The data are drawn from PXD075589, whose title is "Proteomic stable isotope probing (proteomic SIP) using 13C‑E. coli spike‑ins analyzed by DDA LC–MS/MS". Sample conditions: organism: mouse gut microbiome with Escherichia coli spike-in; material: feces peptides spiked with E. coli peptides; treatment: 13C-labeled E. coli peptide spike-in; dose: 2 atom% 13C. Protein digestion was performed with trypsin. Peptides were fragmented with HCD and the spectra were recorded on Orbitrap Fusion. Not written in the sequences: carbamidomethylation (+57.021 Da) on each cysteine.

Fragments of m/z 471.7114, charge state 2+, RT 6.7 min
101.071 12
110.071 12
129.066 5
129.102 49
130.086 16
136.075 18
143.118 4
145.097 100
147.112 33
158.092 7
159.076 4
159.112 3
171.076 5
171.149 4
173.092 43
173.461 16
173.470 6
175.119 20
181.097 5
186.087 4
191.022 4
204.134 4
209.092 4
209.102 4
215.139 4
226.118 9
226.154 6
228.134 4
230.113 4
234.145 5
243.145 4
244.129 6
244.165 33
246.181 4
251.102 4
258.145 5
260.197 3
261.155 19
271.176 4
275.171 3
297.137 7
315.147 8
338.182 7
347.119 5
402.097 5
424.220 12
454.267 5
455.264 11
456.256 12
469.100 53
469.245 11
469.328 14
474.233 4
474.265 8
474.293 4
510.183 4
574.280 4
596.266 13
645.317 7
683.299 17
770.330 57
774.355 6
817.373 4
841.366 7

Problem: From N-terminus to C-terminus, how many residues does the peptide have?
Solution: Residue count: 9.

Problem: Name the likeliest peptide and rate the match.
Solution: TASSGDYNK
Reliability: confident
Next best: none

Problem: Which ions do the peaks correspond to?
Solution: y1+ at 147.112, y2+ at 261.155, y3+ at 424.220, y5+ at 596.266, y6+ at 683.299, y7+ at 770.330, y8+ at 841.366, b2+ at 173.092, y1-H2O+ at 129.102, y1-NH3+ at 130.086, y2-H2O+ at 243.145, y2-NH3+ at 244.129, a2+ at 145.097, internal AS at 159.076, internal SSGD at 347.119, immonium Y at 136.075

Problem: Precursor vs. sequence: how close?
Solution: Using the theoretical m/z of 471.7118, one obtains an error of -0.8 ppm.

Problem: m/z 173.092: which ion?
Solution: Peak m/z 173.092 -> b2+: the first 2 residues (TA), charge 1+.

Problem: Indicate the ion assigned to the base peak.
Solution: Identity of m/z 145.097: a2+ - the first 2 residues (TA), charge 1+, minus CO.